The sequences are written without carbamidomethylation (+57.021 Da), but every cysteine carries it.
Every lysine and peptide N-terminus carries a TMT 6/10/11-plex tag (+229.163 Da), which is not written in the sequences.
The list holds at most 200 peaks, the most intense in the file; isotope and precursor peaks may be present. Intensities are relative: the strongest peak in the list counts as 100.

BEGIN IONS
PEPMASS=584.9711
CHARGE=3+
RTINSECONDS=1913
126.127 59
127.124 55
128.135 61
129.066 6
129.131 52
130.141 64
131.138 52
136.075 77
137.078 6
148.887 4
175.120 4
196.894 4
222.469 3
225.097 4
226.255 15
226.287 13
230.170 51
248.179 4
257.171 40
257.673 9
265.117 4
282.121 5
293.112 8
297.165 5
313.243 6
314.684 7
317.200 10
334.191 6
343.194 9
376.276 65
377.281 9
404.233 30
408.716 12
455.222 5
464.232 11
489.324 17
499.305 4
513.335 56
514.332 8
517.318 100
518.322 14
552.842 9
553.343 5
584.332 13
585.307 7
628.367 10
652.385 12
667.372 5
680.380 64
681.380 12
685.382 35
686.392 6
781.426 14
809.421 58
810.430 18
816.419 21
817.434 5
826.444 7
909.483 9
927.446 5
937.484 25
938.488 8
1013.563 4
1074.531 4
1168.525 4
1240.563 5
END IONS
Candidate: SSLYEQMGDHK, secure, 99%
Molecular formula: C70[13C]8H123N17[15N]2O24S
Mass error: -0.2 ppm
Matched intensity: 89%
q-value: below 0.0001
Protein: General transcription factor 3C polypeptide 3 (GTF3C3, Q9Y5Q9)
Position in protein: 258-268
Matched peaks:
517.318,b3
136.075,immonium Y
376.276,y1
130.141,reporter
680.380,b4
128.135,reporter
126.127,reporter
809.421,b5
513.335,y2
127.124,reporter
129.131,reporter
131.138,reporter
230.170,cleaved tag
257.171,y2(2+)
685.382,y4
404.233,b2
937.484,b6
816.419,y5
810.430,b5 13C
489.324,a3
518.322,b3 13C
781.426,a5
408.716,y5(2+)
681.380,b4 13C
652.385,a4
464.232,y6-NH3(2+)
628.367,y3
317.200,b1
909.483,a6
377.281,y1 13C
343.194,y4(2+)
257.673,y2(2+) 13C
938.488,b6 13C
293.112,int YE
314.684,y3(2+)
686.392,y4 13C
137.078,immonium Y 13C
334.191,y4-H2O(2+)
927.446,y6-NH3
667.372,y4-H2O
1240.563,b9
499.305,b3-H2O
265.117,int YE-CO

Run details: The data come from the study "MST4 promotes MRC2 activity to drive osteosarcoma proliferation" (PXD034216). Material from Homo sapiens was analysed. Sample details: strain: SaOS-2; material: osteosarcoma cells; tmt mix: MST4 overexpression and empty vector control, three replicates each. The protease here was trypsin. Spectra from Orbitrap Fusion, fragmentation method HCD.